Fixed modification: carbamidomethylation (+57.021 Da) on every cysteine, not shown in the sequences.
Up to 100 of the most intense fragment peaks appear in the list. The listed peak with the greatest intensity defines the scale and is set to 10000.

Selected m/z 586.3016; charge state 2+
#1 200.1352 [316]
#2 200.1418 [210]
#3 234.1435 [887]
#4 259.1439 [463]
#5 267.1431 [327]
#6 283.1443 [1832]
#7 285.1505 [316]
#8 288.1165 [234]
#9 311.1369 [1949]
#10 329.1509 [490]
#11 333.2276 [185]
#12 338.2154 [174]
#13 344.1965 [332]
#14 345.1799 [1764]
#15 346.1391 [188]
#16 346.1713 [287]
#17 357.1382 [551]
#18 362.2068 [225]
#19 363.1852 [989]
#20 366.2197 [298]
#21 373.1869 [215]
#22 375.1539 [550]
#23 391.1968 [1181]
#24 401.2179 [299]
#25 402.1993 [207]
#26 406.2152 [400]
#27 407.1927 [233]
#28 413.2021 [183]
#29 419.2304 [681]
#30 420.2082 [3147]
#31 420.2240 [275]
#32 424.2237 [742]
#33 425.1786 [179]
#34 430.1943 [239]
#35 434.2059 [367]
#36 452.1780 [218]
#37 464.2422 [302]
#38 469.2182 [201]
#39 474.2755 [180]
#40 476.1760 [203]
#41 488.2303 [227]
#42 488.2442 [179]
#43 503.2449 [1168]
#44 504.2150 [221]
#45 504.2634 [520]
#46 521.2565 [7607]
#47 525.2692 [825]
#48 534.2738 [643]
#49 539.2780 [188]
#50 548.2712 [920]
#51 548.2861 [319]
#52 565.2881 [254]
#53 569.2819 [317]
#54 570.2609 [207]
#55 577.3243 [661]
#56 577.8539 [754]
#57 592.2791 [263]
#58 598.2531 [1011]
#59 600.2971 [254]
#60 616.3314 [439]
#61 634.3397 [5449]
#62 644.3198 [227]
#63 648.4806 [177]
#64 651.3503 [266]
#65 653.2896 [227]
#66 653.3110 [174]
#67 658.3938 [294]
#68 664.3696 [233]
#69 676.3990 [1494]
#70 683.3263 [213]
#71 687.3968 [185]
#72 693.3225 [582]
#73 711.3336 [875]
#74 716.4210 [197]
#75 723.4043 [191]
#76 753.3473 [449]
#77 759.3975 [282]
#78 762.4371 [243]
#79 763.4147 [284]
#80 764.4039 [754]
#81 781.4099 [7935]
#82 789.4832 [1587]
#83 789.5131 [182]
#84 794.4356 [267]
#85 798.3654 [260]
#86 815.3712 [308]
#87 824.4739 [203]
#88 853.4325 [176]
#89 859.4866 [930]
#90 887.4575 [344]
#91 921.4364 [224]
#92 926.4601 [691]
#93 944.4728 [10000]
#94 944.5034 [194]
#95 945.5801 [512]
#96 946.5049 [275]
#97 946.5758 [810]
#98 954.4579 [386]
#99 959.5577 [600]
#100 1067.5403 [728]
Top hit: NIYFITGESK (confidence 99%)
Modified residues: none; Chemical formula: C54H82N12O17; Monoisotopic mass: 1170.5921 Da; Precursor mass error: -2.9 ppm; Source protein: Heat shock protein 90 homolog (swo1, P41887); Protein positions: 465-474
Peak labels: 200.14 = a2; 234.14 = y2; 283.14 = int(YF-CO); 288.12 = int(TGE); 311.14 = int(YF); 344.20 = int(FIT-H2O); 345.18 = y3-H2O; 362.21 = int(FIT); 363.19 = y3; 373.19 = b3-H2O; 391.20 = b3; 402.20 = y4-H2O; 419.23 = int(FITG); 420.21 = y4; 424.22 = int(IYF); 503.24 = y5-H2O; 521.26 = y5; 525.27 = int(YFIT); 616.33 = y6-H2O; 634.34 = y6; 651.35 = b5; 781.41 = y7; 921.44 = b8-NH3; 926.46 = y8-H2O; 944.47 = y8

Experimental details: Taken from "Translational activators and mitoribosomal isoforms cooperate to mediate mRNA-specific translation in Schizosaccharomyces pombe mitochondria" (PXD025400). The sample comes from Schizosaccharomyces pombe 927. Conditions of this sample: material: mitochondria; extract: anti-cMyc immunoprecipitate. Digestion: trypsin. The mass spectrometer was timsTOF Pro.